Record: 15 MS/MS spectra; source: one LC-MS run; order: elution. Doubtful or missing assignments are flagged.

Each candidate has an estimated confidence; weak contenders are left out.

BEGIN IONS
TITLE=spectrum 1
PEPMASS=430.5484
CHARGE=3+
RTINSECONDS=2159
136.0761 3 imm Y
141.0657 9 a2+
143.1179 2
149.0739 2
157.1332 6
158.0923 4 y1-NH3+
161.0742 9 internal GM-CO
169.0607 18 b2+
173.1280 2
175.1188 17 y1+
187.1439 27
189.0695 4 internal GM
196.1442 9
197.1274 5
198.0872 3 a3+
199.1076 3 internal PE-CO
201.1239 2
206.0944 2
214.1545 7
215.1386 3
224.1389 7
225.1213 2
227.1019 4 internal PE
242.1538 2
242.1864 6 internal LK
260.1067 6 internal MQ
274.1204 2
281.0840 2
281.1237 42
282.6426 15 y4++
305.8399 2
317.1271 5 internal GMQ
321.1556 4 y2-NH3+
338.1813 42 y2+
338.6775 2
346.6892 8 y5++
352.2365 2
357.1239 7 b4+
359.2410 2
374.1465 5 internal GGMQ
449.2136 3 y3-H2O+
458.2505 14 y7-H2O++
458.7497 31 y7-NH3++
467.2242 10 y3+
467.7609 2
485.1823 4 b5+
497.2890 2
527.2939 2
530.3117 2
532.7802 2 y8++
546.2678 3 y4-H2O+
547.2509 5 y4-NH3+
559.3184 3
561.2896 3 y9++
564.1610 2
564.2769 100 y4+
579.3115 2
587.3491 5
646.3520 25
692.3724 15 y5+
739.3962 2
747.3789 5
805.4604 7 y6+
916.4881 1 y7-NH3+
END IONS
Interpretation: [-18.0106]-EGGMQLKPEYR
Posterior probability: 75%
Could also be: none of these (25%)

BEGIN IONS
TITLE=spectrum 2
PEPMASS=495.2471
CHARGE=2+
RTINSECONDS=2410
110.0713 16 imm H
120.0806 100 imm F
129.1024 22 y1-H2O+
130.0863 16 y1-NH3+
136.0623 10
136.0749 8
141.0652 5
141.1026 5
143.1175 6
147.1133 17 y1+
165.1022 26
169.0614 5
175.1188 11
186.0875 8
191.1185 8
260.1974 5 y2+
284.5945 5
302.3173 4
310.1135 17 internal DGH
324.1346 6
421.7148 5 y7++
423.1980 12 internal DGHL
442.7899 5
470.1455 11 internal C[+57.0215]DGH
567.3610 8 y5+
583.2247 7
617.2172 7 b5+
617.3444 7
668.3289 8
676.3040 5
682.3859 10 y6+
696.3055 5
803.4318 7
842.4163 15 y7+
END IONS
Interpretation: FC[+57.0215]DGHLLK
Posterior probability: 99%
Organism: Cupriavidus metallidurans

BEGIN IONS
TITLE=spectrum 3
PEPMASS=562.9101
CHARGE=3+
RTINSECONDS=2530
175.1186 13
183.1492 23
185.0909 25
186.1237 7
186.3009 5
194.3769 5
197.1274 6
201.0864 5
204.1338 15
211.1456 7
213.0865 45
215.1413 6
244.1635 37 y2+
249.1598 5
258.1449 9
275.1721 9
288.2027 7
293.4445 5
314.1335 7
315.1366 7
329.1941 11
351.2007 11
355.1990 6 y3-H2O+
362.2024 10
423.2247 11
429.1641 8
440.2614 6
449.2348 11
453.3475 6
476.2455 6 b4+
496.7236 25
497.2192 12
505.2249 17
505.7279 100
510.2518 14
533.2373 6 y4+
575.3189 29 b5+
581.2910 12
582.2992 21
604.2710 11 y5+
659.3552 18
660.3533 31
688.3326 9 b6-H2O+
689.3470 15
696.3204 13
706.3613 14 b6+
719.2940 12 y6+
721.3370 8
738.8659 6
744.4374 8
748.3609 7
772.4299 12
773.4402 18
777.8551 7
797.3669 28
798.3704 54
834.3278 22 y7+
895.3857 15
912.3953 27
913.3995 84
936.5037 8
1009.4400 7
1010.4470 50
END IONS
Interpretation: KFEAVMM[+15.9949]DDAC[+57.0215]EPK
Posterior probability: 85%
Could also be: KFEAVM[+15.9949]MDDAC[+57.0215]EPK (5%)
The fragments leave the site open.
Organism: Cupriavidus metallidurans

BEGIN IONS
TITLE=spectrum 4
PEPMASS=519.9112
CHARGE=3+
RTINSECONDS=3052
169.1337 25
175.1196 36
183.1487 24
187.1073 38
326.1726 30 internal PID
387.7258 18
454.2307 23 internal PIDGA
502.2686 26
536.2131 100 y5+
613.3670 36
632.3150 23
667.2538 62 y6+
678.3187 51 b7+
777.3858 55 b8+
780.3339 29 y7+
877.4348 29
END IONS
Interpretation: SHPIDGAVLMGGC[+57.0215]DK with an M+1 precursor
Posterior probability: 90%
Organism: Cupriavidus metallidurans

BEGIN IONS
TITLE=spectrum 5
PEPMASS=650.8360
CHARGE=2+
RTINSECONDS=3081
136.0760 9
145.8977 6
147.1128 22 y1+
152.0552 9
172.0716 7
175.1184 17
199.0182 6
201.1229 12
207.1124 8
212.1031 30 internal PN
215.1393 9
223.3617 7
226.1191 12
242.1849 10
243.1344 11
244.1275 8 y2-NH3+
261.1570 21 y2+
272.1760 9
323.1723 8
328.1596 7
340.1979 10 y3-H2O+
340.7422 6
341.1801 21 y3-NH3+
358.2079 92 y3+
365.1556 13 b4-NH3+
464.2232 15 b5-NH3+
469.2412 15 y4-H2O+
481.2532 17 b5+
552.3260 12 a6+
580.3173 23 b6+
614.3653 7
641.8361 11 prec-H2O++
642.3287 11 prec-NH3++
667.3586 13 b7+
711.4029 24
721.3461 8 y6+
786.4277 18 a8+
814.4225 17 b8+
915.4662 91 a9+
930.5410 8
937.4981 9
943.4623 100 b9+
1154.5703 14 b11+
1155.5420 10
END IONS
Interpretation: RN[-17.0265]GAVVSFEPNK
Posterior probability: 70%
Could also be: none of these (30%)

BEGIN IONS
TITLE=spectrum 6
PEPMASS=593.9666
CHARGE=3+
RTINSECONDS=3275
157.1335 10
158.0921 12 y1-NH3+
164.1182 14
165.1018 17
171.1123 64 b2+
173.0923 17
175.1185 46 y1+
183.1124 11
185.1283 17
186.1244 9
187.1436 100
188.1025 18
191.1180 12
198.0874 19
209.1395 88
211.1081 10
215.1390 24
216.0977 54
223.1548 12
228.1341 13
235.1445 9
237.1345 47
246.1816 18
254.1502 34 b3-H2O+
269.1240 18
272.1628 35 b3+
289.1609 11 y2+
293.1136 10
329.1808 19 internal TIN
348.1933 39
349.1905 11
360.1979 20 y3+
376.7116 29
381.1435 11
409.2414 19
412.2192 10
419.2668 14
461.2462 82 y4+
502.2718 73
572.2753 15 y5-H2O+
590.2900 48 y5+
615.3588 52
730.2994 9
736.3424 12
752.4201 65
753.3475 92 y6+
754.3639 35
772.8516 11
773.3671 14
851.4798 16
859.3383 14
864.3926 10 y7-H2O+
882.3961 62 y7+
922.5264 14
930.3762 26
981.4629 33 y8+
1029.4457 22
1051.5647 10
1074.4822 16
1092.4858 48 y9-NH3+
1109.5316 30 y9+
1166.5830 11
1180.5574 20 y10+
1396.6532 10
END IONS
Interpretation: GITINTAQVEYETANR
Posterior probability: 75%
Could also be: none of these (25%)

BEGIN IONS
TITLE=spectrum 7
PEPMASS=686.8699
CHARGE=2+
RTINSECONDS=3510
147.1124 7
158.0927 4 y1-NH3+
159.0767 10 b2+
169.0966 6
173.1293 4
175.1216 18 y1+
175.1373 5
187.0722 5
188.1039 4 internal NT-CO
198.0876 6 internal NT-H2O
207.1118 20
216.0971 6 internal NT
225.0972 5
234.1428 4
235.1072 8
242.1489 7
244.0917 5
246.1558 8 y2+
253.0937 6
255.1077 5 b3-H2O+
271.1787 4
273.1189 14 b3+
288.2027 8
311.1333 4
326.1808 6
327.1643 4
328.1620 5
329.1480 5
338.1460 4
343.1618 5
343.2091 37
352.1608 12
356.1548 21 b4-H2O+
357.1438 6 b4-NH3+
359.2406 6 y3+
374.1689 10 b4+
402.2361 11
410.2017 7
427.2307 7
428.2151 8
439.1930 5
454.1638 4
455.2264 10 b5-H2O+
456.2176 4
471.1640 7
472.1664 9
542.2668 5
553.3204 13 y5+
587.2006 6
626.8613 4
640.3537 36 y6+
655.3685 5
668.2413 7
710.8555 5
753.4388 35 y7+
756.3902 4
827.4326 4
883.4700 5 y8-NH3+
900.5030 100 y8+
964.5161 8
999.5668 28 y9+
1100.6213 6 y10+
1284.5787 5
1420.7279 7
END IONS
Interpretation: TGNTVFLSGHIAR
Posterior probability: 99%
Organism: Cupriavidus metallidurans

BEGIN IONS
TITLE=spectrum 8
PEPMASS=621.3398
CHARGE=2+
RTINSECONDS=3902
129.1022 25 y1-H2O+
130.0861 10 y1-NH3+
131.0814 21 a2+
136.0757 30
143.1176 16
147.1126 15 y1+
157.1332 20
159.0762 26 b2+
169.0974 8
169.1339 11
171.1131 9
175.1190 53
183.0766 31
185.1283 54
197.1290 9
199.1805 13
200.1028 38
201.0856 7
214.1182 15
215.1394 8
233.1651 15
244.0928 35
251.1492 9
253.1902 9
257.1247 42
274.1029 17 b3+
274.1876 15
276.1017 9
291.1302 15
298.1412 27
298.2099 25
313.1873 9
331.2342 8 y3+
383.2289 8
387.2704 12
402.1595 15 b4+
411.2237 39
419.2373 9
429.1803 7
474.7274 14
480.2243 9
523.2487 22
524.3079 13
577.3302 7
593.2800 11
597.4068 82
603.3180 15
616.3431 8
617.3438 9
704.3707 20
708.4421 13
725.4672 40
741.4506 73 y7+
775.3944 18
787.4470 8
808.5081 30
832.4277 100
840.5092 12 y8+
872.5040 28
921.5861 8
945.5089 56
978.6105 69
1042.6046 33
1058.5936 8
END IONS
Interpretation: SADQVPAELIAK
Posterior probability: 80%
Could also be: none of these (20%)

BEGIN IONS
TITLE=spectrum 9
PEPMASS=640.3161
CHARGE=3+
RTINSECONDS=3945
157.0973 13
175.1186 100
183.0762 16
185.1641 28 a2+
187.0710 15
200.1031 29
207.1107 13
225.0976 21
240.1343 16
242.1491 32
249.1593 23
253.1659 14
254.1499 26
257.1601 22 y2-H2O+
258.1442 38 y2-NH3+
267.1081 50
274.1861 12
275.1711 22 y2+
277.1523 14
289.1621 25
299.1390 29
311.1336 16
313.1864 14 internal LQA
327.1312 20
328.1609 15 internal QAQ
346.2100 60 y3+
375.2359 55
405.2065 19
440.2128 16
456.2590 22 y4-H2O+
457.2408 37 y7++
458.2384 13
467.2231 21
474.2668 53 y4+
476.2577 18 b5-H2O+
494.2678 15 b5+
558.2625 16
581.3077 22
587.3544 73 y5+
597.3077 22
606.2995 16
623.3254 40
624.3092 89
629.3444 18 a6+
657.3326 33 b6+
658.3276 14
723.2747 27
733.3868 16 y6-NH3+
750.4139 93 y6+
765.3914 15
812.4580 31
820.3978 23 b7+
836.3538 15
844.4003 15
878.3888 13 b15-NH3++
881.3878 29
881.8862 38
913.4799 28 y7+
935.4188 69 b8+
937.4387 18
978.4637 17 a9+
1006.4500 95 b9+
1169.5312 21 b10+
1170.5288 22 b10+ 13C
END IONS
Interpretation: VLSHGYYDAYYLQAQK
Posterior probability: 99%
Organism: Cupriavidus metallidurans

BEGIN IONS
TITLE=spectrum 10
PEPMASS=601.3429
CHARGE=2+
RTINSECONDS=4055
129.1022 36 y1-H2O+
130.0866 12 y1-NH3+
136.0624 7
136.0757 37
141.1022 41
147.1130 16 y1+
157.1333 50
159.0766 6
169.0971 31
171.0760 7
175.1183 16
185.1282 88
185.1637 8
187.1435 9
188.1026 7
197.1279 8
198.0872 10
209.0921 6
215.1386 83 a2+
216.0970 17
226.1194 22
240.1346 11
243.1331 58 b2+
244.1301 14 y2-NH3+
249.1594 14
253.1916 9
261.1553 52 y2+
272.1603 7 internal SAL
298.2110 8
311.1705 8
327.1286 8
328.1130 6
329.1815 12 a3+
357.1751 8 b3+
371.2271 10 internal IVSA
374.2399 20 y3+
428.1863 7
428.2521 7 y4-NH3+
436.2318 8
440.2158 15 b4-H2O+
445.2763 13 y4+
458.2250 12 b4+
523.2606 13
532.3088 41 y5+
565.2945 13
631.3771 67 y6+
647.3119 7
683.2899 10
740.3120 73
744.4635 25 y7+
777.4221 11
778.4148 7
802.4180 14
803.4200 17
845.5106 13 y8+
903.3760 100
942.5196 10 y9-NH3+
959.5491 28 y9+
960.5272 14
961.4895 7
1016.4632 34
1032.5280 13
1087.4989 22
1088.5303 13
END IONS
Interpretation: LENTIVSALNK
Posterior probability: 99%
Organism: Cupriavidus metallidurans

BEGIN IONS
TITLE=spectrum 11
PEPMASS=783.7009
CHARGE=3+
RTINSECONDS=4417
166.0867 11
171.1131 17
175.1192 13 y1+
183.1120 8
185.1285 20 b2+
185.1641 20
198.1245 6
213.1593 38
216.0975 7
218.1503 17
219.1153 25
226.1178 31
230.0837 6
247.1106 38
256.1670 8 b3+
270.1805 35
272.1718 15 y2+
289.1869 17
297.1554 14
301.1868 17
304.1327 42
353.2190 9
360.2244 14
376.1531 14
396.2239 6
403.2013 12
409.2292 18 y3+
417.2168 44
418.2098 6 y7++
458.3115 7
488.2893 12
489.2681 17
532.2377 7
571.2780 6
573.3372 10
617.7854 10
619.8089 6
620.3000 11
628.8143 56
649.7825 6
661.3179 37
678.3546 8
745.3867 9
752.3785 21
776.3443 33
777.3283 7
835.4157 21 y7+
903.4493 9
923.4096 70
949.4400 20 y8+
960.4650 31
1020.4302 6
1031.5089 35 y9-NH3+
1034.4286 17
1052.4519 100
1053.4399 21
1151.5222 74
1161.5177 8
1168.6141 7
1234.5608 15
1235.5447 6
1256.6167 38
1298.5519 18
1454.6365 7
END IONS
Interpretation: IAAANEYGFYSNVNPDVDHPR
Posterior probability: 85%
Could also be: none of these (15%)
Organism: Cupriavidus metallidurans

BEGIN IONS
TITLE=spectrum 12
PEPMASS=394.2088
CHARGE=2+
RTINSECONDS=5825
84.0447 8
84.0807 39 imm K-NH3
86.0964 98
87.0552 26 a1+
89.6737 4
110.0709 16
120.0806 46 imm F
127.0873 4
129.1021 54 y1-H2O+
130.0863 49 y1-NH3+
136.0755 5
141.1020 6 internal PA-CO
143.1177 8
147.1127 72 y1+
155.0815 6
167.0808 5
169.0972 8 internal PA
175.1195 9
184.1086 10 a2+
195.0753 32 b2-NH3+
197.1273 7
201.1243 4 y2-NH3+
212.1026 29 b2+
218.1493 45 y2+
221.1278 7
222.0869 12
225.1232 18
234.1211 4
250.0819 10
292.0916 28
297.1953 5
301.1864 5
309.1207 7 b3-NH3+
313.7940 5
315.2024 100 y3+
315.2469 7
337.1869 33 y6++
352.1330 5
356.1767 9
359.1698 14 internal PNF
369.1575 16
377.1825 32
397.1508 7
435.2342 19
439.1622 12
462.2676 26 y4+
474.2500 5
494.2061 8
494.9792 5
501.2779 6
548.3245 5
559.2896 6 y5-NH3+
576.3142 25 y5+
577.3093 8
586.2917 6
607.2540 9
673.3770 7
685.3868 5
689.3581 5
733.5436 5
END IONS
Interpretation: NPNFPAK
Posterior probability: 99%
Organism: Cupriavidus metallidurans

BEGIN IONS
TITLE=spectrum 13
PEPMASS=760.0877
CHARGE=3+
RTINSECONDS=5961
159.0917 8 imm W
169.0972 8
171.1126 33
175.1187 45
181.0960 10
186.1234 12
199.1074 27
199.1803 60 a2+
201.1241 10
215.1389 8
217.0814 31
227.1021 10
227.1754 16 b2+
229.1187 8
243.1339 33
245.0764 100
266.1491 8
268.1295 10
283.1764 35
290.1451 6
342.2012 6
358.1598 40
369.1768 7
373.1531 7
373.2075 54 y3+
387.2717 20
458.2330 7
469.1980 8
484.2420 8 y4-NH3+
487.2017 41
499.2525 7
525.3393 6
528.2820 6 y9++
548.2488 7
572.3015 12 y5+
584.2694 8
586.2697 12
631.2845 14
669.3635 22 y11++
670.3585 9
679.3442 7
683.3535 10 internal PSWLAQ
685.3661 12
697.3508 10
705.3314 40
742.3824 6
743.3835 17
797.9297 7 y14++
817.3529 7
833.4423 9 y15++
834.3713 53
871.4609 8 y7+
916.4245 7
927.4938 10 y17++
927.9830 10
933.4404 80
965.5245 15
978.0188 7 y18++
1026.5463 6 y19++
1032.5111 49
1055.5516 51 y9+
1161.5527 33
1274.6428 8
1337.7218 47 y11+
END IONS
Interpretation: LLPTSTAGSLPK[+57.0215]PSWLAQPEK
Posterior probability: 75%
Could also be: none of these (25%)

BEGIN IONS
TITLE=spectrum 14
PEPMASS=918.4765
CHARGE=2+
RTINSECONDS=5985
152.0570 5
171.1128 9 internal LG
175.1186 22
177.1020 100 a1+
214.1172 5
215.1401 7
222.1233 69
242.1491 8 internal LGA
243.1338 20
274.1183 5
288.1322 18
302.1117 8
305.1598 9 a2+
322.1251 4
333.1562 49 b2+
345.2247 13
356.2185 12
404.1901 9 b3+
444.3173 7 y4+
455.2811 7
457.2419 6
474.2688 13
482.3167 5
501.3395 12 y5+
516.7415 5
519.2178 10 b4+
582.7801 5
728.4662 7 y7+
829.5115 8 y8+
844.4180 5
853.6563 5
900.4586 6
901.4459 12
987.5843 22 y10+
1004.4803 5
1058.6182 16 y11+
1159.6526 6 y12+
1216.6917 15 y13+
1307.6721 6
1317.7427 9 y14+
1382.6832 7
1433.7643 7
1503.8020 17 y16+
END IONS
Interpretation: [+57.0215]-FQADTGTAGTTNLGALLK
Posterior probability: 70%
Could also be: none of these (30%)

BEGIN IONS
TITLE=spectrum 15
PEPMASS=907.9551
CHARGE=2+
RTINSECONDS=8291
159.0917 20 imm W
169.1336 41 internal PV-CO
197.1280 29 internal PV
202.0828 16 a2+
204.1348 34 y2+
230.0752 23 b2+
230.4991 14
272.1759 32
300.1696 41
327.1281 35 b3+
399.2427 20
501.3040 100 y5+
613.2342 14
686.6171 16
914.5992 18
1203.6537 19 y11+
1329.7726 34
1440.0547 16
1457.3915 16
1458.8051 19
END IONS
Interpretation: NDPVWNNDVFLPTVGK
Posterior probability: 85%
Could also be: none of these (15%)
Organism: Cupriavidus metallidurans

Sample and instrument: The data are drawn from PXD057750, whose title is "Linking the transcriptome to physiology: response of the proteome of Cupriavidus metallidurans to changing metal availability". The specimen is from Cupriavidus metallidurans CH34. The sample: medium: Tris-buffered mineral salt medium with sodium gluconate. Peptides were produced with trypsin as the protease. Acquisition: HCD on Orbitrap Exploris 480.